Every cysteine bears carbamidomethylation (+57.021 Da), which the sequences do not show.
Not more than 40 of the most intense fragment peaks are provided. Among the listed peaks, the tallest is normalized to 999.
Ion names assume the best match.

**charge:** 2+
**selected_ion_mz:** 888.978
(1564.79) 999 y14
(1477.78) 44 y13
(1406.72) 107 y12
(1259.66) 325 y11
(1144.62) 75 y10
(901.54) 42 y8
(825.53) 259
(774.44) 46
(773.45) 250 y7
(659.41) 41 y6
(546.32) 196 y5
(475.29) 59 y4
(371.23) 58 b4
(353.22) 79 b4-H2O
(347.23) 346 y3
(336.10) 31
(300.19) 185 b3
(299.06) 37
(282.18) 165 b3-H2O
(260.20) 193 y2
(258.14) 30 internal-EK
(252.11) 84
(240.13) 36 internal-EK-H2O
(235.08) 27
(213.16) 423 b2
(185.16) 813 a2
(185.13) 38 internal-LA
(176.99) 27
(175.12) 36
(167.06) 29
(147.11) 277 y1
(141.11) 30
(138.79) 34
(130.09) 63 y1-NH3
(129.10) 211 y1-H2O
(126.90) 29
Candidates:
1. IVSAFDNEKNLAQSLK, high, 99%
Modifications: none
Formula: C78H129N21O26
Matched intensity: 88%
Backbone bonds with an ion: 13 of 15
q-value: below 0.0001
Protein match: 4-phosphopantoate--beta-alanine ligase (NVIE_011900, A0A060HPG3)
Position in protein: 225-240
Measured neutral mass: 1775.941 Da
Order not shown by the fragments: I1-V2, N7-E8

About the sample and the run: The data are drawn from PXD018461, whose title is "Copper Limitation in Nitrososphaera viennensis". Sample: Nitrososphaera viennensis EN76. The study examines how the soil ammonia-oxidizing archaeon Nitrososphaera viennensis responds to copper limitation induced by the chelator TETA. Transcriptomics compared copper-limited and copper-replete cultures. Proteomics covered only two copper-limited cultures harvested on day 13, with no control proteomes. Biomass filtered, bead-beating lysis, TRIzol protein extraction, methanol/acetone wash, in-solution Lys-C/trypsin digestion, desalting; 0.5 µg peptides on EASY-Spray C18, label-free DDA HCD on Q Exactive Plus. Conditions of this sample: strain: EN76; material: cells; treatment: copper limitation (TETA chelator); time: 13 days; extract: TRIzol protein extract. The digest was prepared with trypsin. Measurements were performed with Q Exactive Plus as the instrument. Note that fragments of known charge are reported as if singly charged.